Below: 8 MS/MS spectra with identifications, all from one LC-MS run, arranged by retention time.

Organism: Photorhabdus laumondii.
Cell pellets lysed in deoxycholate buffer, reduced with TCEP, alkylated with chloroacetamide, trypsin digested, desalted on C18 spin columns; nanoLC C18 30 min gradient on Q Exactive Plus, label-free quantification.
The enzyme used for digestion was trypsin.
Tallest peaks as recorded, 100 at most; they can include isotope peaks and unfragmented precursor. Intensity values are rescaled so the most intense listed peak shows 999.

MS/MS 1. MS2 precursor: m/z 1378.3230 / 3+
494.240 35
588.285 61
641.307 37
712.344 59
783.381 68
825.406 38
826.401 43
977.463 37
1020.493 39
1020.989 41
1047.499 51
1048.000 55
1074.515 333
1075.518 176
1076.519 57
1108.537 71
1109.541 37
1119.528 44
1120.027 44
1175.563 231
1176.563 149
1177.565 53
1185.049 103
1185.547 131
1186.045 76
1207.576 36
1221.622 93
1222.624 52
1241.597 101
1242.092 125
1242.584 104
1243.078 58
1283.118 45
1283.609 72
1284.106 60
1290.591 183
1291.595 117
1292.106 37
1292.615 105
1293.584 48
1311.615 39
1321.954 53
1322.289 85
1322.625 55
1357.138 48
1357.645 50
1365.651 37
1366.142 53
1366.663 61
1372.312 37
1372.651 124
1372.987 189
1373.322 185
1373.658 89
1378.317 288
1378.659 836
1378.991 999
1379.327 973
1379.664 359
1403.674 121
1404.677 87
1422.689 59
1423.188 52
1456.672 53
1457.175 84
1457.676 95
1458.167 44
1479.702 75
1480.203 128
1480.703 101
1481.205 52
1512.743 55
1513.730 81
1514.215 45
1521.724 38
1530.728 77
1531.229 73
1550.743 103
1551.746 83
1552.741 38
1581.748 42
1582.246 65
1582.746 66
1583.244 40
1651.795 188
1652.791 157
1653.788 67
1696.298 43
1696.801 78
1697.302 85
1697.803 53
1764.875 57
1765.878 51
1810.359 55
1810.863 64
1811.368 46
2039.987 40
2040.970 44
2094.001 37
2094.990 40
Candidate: VASGEAGGITQHIGAYHVETDSGMITFLDTPGHAAFTSMR
Chance of being right: 99%
Modifications: none
From protein: Translation initiation factor IF-2 (infB, Q7MYY7)
Neutral mass: 4131.947 Da
Ion assignments: precursor³⁺+2i at 1378.991; precursor³⁺+3i at 1379.327; precursor³⁺+i at 1378.659; y10 at 1074.515; precursor³⁺ at 1378.317; y11 at 1175.563; precursor-NH3³⁺+i at 1372.987; y15 at 1651.795; precursor-NH3³⁺+2i at 1373.322; y12 at 1290.591; y10+i at 1075.518; y15+i at 1652.791; y11+i at 1176.563; b24²⁺+i at 1185.547; b29²⁺+i at 1480.203; b25²⁺+i at 1242.092; precursor-NH3³⁺ at 1372.651; y13 at 1403.674; y12+i at 1291.595; y37³⁺ at 1292.615; b25²⁺+2i at 1242.584; b24²⁺ at 1185.049; y14 at 1550.743; b29²⁺+2i at 1480.703; b25²⁺ at 1241.597; y27²⁺+2i at 1457.676; b13 at 1221.622; precursor-NH3³⁺+3i at 1373.658; y13+i at 1404.677; y31²⁺+2i at 1697.302; y27²⁺+i at 1457.175; y14+i at 1551.746; b16+i at 1513.730; y31²⁺+i at 1696.801; b24²⁺+2i at 1186.045; b29²⁺ at 1479.702; b26-H2O²⁺+i at 1283.609; b12 at 1108.537; y7 at 783.381; y15+2i at 1653.788; y29²⁺+2i at 1582.746; y29²⁺+i at 1582.246; b27²⁺+2i at 1366.663; y11²⁺ at 588.285; b26-H2O²⁺+2i at 1284.106; y6 at 712.344; b25²⁺+3i at 1243.078; y10+2i at 1076.519; y16 at 1764.875; b21²⁺+i at 1048.000; b16 at 1512.743; y27²⁺ at 1456.672; y31²⁺+3i at 1697.803; b27²⁺+i at 1366.142; y11+2i at 1177.565; b29²⁺+3i at 1481.205; b13+i at 1222.624; b21²⁺ at 1047.499; y16+i at 1765.878; b26-H2O²⁺ at 1283.118; y19+i at 2040.970; b23²⁺ at 1119.528; b23²⁺+i at 1120.027; y27²⁺+3i at 1458.167; y31²⁺ at 1696.298; y15²⁺ at 826.401; y29²⁺ at 1581.748; y19²⁺+i at 1020.989; y19 at 2039.987; b21+i at 2094.990; y29²⁺+3i at 1583.244; y19²⁺ at 1020.493; b30-NH3²⁺ at 1521.724; y14+2i at 1552.741; b17²⁺ at 825.406; b12+i at 1109.541; b27²⁺ at 1365.651; b21 at 2094.001; y5 at 641.307; precursor-H2O³⁺ at 1372.312; y9 at 977.463; y4 at 494.240

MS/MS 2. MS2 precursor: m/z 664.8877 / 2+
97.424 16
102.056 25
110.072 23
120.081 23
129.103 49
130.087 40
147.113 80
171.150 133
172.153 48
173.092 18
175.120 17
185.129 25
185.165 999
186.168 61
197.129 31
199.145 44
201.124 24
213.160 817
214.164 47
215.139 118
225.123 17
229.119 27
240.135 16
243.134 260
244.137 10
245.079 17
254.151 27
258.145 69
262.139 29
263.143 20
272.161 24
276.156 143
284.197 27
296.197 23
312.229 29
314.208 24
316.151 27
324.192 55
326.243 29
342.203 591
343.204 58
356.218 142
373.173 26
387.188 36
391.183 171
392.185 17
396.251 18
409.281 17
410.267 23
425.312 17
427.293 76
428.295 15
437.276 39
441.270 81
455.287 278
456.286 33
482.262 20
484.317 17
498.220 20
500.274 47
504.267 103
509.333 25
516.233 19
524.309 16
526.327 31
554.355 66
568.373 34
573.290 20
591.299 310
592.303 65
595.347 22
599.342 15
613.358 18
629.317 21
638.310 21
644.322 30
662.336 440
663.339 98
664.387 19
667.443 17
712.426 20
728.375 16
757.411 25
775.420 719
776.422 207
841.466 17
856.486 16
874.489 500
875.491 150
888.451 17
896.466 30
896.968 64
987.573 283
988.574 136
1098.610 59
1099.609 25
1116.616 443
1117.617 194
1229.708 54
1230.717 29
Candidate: VLELVLASLDEK
Chance of being right: 99%
Modifications: none
From protein: Catabolite repressor/activator (cra, A0A6L9JHL9)
Neutral mass: 1327.761 Da
Ion assignments: a2 at 185.165; b2 at 213.160; y7 at 775.420; b3 at 342.203; y8 at 874.489; y10 at 1116.616; y6 at 662.336; y5 at 591.299; y9 at 987.573; b4 at 455.287; int LE at 243.134; y7+i at 776.422; y10+i at 1117.617; y3 at 391.183; y8+i at 875.491; y2 at 276.156; int LEL at 356.218; y9+i at 988.574; int LE-CO at 215.139; y4 at 504.267; y6+i at 663.339; y1 at 147.113; a4 at 427.293; y2-H2O at 258.145; b5 at 554.355; y5+i at 592.303; a2+i at 186.168; y10-H2O at 1098.610; b3+i at 343.204; b3-H2O at 324.192; y11 at 1229.708; y1-H2O at 129.103; b2+i at 214.164; y1-NH3 at 130.087; b4-H2O at 437.276; int ASLD at 387.188; b4+i at 456.286; y6-H2O at 644.322; int LVL at 326.243; y11+i at 1230.717; int SLD at 316.151; int LD at 229.119; int LAS-H2O at 254.151; int VLA at 284.197; y3-H2O at 373.173; imm. E at 102.056; y7-H2O at 757.411; y10-H2O+i at 1099.609; int LA at 185.129; a3 at 314.208; int LAS at 272.161; int SL at 201.124; y5-H2O at 573.290; int DE at 245.079; b6 at 667.443; int LE-H2O at 225.123; y3+i at 392.185; y8-H2O at 856.486; a4+i at 428.295; int LE+i at 244.137

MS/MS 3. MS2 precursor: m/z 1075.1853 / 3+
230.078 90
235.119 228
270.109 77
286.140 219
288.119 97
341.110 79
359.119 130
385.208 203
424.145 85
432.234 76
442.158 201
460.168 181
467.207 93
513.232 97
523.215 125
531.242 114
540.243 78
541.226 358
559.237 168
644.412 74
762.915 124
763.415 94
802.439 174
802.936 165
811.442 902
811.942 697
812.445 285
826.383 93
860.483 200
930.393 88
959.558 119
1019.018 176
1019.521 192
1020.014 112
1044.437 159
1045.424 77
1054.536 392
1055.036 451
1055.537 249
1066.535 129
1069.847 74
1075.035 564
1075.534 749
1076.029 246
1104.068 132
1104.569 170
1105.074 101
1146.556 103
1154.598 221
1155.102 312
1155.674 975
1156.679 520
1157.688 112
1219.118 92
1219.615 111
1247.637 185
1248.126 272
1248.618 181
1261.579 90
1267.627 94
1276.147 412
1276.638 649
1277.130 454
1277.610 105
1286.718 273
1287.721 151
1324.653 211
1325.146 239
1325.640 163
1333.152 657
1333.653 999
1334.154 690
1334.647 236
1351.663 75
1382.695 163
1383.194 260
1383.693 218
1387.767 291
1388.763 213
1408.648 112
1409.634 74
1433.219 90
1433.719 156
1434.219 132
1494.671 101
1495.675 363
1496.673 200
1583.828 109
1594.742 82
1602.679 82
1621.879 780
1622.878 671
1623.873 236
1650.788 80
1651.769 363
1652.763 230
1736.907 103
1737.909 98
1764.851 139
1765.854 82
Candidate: GDGETVNGGETVANWDPHTMPVVSEVSGIIR
Chance of being right: 99%
Modifications: none
From protein: DNA-directed RNA polymerase subunit beta' (rpoC, Q7N9A3)
Neutral mass: 3222.534 Da
Ion assignments: y25²⁺+i at 1333.653; y11 at 1155.674; y15²⁺ at 811.442; y15 at 1621.879; y15²⁺+i at 811.942; y25²⁺+2i at 1334.154; y15+i at 1622.878; y25²⁺ at 1333.152; y24²⁺+i at 1276.638; y11+i at 1156.679; y24²⁺+2i at 1277.130; y19²⁺+i at 1055.036; y24²⁺ at 1276.147; y19²⁺ at 1054.536; b6-H2O at 541.226; y21²⁺+i at 1155.102; y13 at 1387.767; y15²⁺+2i at 812.445; y12 at 1286.718; y23²⁺+i at 1248.126; y26²⁺+i at 1383.194; y19²⁺+2i at 1055.537; y25-NH3²⁺+i at 1325.146; y15+2i at 1623.873; y25²⁺+3i at 1334.647; int PH at 235.119; y21²⁺ at 1154.598; y26²⁺+2i at 1383.693; y13+i at 1388.763; y25-NH3²⁺ at 1324.653; b5-H2O at 442.158; y8 at 860.483; y18²⁺+i at 1019.521; y23²⁺ at 1247.637; y23²⁺+2i at 1248.618; b5 at 460.168; y18²⁺ at 1019.018; y15-H2O²⁺ at 802.439; y20²⁺+i at 1104.569; b6 at 559.237; y15-H2O²⁺+i at 802.936; y25-NH3²⁺+2i at 1325.640; y26²⁺ at 1382.695; y27²⁺+i at 1433.719; y12+i at 1287.721; y27²⁺+2i at 1434.219; y20²⁺ at 1104.068; b4 at 359.119; y14²⁺ at 762.915; y9 at 959.558; a6 at 531.242; y18²⁺+2i at 1020.014; y11+2i at 1157.688; y22²⁺+i at 1219.615; y16 at 1736.907; y20²⁺+2i at 1105.074; y16+i at 1737.909; int GET at 288.119; y14²⁺+i at 763.415; int PHTM at 467.207; y22²⁺ at 1219.118; b3 at 230.078; y27²⁺ at 1433.219; b16 at 1602.679; b4-H2O at 341.110; int GET-H2O at 270.109; y6 at 644.412

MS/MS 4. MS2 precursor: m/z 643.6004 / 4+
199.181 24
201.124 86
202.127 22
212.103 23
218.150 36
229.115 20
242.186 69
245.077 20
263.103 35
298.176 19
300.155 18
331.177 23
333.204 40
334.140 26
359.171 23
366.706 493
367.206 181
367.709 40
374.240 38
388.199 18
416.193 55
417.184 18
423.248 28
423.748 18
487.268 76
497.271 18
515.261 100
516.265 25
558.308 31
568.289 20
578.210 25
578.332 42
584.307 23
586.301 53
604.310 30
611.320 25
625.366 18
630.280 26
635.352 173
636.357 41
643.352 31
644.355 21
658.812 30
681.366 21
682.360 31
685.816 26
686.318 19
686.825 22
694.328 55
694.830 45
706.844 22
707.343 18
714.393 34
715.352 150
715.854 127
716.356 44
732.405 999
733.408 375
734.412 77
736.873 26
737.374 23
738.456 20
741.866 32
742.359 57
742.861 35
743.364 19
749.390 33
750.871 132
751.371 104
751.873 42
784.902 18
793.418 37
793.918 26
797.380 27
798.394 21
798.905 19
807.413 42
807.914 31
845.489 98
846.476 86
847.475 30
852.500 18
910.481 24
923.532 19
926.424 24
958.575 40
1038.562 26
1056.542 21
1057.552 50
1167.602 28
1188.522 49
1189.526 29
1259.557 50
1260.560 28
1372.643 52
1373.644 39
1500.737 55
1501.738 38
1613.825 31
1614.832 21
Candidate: IKPLSQANADEFDALIIPGGFGVAK
Chance of being right: 99%
Modifications: none
From protein: Glyoxalase (elbB, A0A6L9JIK9)
Neutral mass: 2570.372 Da
Ion assignments: y8 at 732.405; y8²⁺ at 366.706; y8+i at 733.408; y8²⁺+i at 367.206; y7 at 635.352; b13²⁺ at 715.352; b14²⁺ at 750.871; b13²⁺+i at 715.854; b14²⁺+i at 751.371; int PGGFGV at 515.261; y9 at 845.489; y2-NH3 at 201.124; y8+2i at 734.412; b2 at 242.186; b14-NH3²⁺ at 742.359; int PGGFG at 416.193; b14 at 1500.737; b13²⁺+2i at 716.356; y6 at 578.332; b14²⁺+2i at 751.873; b15²⁺ at 807.413; y7+i at 636.357; y10 at 958.575; y8²⁺+2i at 367.709; b14+i at 1501.738; y4 at 374.240; y2 at 218.150; b14-NH3²⁺+i at 742.861; int FD at 263.103; b14-H2O²⁺ at 741.866; b15²⁺+i at 807.914; b15 at 1613.825; b11 at 1167.602; y9²⁺ at 423.248; int FDA at 334.140; b10 at 1038.562; int PGGFGV+i at 516.265; int PLSQAN at 611.320; int PGG at 212.103; int PGGF at 359.171; b11²⁺ at 584.307; y2-NH3+i at 202.127; b13-NH3²⁺ at 706.844; b15+i at 1614.832; int DE at 245.077; b7 at 738.456; b9 at 923.532; b15-NH3²⁺ at 798.905; b14-NH3²⁺+2i at 743.364; int PLS at 298.176; b8 at 852.500; int DAL at 300.155; b13-NH3²⁺+i at 707.343; int PLSQA at 497.271; y9²⁺+i at 423.748

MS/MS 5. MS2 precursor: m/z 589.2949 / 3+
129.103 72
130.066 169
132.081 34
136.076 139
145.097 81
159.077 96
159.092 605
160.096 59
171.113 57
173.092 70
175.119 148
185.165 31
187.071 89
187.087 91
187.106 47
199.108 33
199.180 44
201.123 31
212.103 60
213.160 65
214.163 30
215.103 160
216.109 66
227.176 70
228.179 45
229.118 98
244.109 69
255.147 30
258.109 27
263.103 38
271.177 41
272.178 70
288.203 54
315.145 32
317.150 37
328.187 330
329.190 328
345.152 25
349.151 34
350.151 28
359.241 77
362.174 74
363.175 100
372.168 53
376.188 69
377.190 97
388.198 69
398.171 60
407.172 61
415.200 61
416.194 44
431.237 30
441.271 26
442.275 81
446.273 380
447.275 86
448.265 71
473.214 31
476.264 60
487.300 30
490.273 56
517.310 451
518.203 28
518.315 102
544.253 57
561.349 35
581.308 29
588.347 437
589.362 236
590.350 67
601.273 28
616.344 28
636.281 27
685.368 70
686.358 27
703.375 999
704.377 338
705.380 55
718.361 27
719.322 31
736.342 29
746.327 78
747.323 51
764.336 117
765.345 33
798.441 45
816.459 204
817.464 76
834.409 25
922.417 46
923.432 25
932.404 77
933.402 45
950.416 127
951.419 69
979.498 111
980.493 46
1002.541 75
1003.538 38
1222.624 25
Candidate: ATGWQGYWIDAASALR
Chance of being right: 99%
Modifications: none
From protein: Aspartate-semialdehyde dehydrogenase (asd, A0A6L9JM87)
Neutral mass: 1764.863 Da
Ion assignments: y7 at 703.375; imm. W at 159.092; y5 at 517.310; y4 at 446.273; y7+i at 704.377; y8 at 816.459; y1 at 175.119; imm. Y at 136.076; b8 at 950.416; b7 at 764.336; y5+i at 518.315; int ID at 229.118; int TG at 159.077; int DA at 187.071; y4+i at 447.275; a2 at 145.097; b7-H2O at 746.327; b8-H2O at 932.404; y3 at 359.241; y8+i at 817.464; y9 at 1002.541; y7-H2O at 685.368; b2 at 173.092; int GW at 244.109; a4 at 388.198; b8+i at 951.419; int WID at 415.200; int GYW at 407.172; b3-H2O at 212.103; imm. W+i at 160.096; b5 at 544.253; y7+2i at 705.380; y2 at 288.203; int GWQ at 372.168; b7-H2O+i at 747.323; a8 at 922.417; b8-H2O+i at 933.402; y8-H2O at 798.441; b4 at 416.194; y2-NH3 at 271.177; y9+i at 1003.538; int QGY at 349.151; b7+i at 765.345; int WQ at 315.145; int TGWQ at 473.214; int ID-CO at 201.123; a7 at 736.342; b6 at 601.273; int YW at 350.151; int DAA at 258.109; y11 at 1222.624; int TGW at 345.152; a8+i at 923.432

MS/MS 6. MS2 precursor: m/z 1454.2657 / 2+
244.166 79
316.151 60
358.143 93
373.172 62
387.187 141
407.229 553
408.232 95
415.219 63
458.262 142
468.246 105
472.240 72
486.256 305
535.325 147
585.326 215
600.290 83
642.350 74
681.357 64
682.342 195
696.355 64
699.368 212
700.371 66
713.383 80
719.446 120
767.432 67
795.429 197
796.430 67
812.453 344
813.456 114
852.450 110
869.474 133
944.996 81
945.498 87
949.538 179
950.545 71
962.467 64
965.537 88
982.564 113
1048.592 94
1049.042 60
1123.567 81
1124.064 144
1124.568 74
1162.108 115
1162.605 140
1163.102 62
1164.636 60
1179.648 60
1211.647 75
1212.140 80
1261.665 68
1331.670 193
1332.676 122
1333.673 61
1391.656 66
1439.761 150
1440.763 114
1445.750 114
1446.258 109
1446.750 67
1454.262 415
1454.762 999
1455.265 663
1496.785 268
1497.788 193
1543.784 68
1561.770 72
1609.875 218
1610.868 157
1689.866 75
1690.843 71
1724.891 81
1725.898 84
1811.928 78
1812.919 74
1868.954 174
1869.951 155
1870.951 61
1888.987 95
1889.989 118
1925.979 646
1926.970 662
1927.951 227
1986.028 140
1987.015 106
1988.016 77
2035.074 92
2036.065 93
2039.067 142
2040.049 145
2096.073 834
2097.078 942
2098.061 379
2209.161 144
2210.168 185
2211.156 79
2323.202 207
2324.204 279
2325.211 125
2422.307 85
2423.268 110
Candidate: GITDVVNIGIGGSDLGPYMVTEALKPYK
Chance of being right: 99%
Modifications: none
From protein: Glucose-6-phosphate isomerase (pgi, Q7MZB4)
Neutral mass: 2906.517 Da
Ion assignments: precursor²⁺+i at 1454.762; y20+i at 2097.078; y20 at 2096.073; precursor²⁺+2i at 1455.265; y18+i at 1926.970; y18 at 1925.979; y3 at 407.229; precursor²⁺ at 1454.262; y20+2i at 2098.061; b8 at 812.453; b5 at 486.256; y22+i at 2324.204; y13 at 1496.785; y18+2i at 1927.951; y14 at 1609.875; b6 at 585.326; b7 at 699.368; y22 at 2323.202; b8-NH3 at 795.429; b7-NH3 at 682.342; y13+i at 1497.788; y21+i at 2210.168; y8 at 949.538; y17 at 1868.954; y14+i at 1610.868; y17+i at 1869.951; y12 at 1439.761; y4 at 535.325; y19+i at 2040.049; y21 at 2209.161; a5 at 458.262; y19 at 2039.067; b4 at 387.187; y22²⁺+i at 1162.605; b9 at 869.474; y22+2i at 2325.211; y6 at 719.446; y22²⁺ at 1162.108; y12+i at 1440.763; precursor-NH3²⁺ at 1445.750; b8+i at 813.456; b10 at 982.564; b9-NH3 at 852.450; precursor-NH3²⁺+i at 1446.258; b5-H2O at 468.246; y3+i at 408.232; b10-NH3 at 965.537; y15+i at 1725.898; y15 at 1724.891; y23²⁺+i at 1212.140; y21+2i at 2211.156; a3 at 244.166; y16 at 1811.928; y23²⁺ at 1211.647; y16+i at 1812.919; y8+i at 950.545; b8-NH3+i at 796.430; precursor-NH3²⁺+2i at 1446.750; b7+i at 700.371; b7-H2O at 681.357; int TDVV at 415.219; int GSDL at 373.172; y22²⁺+2i at 1163.102; y17+2i at 1870.951; y10 at 1179.648; int TDV at 316.151

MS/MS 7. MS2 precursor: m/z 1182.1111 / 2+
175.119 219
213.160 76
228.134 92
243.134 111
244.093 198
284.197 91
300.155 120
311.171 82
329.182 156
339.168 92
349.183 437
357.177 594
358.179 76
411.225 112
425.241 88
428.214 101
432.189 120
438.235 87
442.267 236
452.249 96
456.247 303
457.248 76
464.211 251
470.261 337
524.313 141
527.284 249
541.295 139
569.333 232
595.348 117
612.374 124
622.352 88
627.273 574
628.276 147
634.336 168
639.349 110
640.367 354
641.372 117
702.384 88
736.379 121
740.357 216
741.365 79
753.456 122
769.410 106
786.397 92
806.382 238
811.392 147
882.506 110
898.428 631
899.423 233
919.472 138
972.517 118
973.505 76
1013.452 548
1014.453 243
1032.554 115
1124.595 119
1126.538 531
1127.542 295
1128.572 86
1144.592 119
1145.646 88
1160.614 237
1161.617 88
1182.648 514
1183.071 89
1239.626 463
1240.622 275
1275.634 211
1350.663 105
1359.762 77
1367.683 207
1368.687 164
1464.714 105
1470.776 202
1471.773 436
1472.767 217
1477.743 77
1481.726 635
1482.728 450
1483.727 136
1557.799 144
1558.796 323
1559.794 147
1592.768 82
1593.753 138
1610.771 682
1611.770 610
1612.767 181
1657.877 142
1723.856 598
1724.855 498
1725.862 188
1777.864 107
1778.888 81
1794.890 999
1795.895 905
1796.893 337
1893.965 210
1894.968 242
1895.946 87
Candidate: LGGELVALENQLLDSAIYDSSR
Chance of being right: 99%
Modifications: none
From protein: Probable ATP-binding protein YheS (GPY51_12340, A0A6L9JPA9)
Neutral mass: 2362.208 Da
Ion assignments: y16 at 1794.890; y16+i at 1795.895; y14 at 1610.771; y13 at 1481.726; y8 at 898.428; y14+i at 1611.770; y15 at 1723.856; b4 at 357.177; y5 at 627.273; y9 at 1013.452; y10 at 1126.538; y15+i at 1724.855; y11 at 1239.626; y13+i at 1482.728; y3 at 349.183; b7 at 640.367; b5 at 470.261; y16+2i at 1796.893; y10+i at 1127.542; y11+i at 1240.622; y4 at 464.211; y9+i at 1014.453; y17+i at 1894.968; a5 at 442.267; y8+i at 899.423; b6 at 569.333; y1 at 175.119; y6 at 740.357; y17 at 1893.965; y12 at 1367.683; int EN at 244.093; y15+2i at 1725.862; y14+2i at 1612.767; y12+i at 1368.687; a4 at 329.182; y7 at 811.392; y5+i at 628.276; y14-NH3 at 1593.753; y13+2i at 1483.727; a7 at 612.374; b8 at 753.456; int GEL at 300.155; b11 at 1124.595; b7+i at 641.372; int EL at 243.134; y16-NH3 at 1777.864; y12-NH3 at 1350.663; int ALEN at 428.214; b5-H2O at 452.249; b4-H2O at 339.168; b3 at 228.134; int LVA at 284.197; b7-H2O at 622.352; y17+2i at 1895.946; y14-H2O at 1592.768; y16-NH3+i at 1778.888; y6+i at 741.365; int LV at 213.160; b4+i at 358.179

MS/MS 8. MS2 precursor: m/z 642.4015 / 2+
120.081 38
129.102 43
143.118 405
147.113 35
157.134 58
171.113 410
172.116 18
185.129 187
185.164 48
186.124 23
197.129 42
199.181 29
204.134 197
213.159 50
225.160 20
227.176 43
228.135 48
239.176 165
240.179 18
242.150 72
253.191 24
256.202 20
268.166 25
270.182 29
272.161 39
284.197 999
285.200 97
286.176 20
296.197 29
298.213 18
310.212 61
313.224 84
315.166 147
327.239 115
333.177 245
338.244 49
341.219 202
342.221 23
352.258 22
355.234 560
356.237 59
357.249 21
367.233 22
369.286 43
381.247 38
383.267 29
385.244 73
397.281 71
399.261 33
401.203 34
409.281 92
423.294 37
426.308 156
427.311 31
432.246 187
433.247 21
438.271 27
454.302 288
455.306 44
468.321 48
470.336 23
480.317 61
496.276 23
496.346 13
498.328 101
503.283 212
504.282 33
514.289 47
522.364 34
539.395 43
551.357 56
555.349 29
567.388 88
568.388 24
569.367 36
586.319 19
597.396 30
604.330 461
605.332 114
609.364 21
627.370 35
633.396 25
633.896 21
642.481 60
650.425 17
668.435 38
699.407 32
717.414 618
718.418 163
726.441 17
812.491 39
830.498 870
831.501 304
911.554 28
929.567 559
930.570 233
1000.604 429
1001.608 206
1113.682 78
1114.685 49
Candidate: GLLAVILTAVEGK
Chance of being right: 99%
Modifications: none
From protein: Cysteine desulfurase sulfur acceptor subunit CsdE (csdE, A0A6L9JPD0)
Neutral mass: 1282.788 Da
Ion assignments: b3 at 284.197; y8 at 830.498; y7 at 717.414; b4 at 355.234; y9 at 929.567; y6 at 604.330; y10 at 1000.604; b2 at 171.113; a2 at 143.118; y8+i at 831.501; b5 at 454.302; y3 at 333.177; y9+i at 930.570; y5 at 503.283; y10+i at 1001.608; y2 at 204.134; int LA at 185.129; y4 at 432.246; y7+i at 718.418; a5 at 426.308; y3-H2O at 315.166; a4 at 327.239; y6+i at 605.332; b3+i at 285.200; b6 at 567.388; y11 at 1113.682; int LTAV at 385.244; int LLAV at 397.281; b4+i at 356.237; int LA-CO at 157.134; int VI at 213.159; y11+i at 1114.685; int VI-CO at 185.164; b5+i at 455.306; a6 at 539.395; int LL at 227.176; y1-H2O at 129.102; int TAV at 272.161; y8-H2O at 812.491; y1 at 147.113; int TAVE at 401.203; y5+i at 504.282; int ILTA at 399.261; y7-H2O at 699.407; a5+i at 427.311; int LL-CO at 199.181; y9-H2O at 911.554; int LTA-H2O at 268.166; precursor-H2O²⁺ at 633.396; b6+i at 568.388; y2-H2O at 186.124; precursor-H2O²⁺+i at 633.896; y4+i at 433.247; int LTA at 286.176; a3 at 256.202; y6-H2O at 586.319; int LLA at 298.213; b2+i at 172.116